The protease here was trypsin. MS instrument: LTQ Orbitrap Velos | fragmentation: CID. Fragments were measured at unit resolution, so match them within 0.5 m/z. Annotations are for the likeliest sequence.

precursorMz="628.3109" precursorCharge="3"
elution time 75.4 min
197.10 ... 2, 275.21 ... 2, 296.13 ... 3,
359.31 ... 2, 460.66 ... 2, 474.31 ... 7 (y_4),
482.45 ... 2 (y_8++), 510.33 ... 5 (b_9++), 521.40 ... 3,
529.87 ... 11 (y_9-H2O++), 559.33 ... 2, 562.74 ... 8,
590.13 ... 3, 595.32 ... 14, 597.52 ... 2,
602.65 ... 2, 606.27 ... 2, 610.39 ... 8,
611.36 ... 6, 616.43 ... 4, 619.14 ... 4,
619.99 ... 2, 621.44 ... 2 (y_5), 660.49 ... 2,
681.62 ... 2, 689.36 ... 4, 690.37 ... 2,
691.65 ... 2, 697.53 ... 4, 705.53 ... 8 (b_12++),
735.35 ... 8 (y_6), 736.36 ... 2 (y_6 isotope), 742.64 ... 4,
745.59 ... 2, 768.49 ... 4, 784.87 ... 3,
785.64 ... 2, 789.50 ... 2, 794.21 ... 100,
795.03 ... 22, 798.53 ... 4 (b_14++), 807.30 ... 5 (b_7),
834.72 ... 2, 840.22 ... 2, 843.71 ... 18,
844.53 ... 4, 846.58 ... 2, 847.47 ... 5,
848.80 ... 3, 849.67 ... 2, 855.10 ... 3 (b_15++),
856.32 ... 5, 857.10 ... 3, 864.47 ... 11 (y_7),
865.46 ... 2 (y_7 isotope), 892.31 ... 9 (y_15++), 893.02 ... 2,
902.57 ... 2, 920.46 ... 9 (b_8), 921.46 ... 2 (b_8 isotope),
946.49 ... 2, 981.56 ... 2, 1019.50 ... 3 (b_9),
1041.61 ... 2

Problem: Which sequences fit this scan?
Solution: VSFTEDQLVENFDALR 99%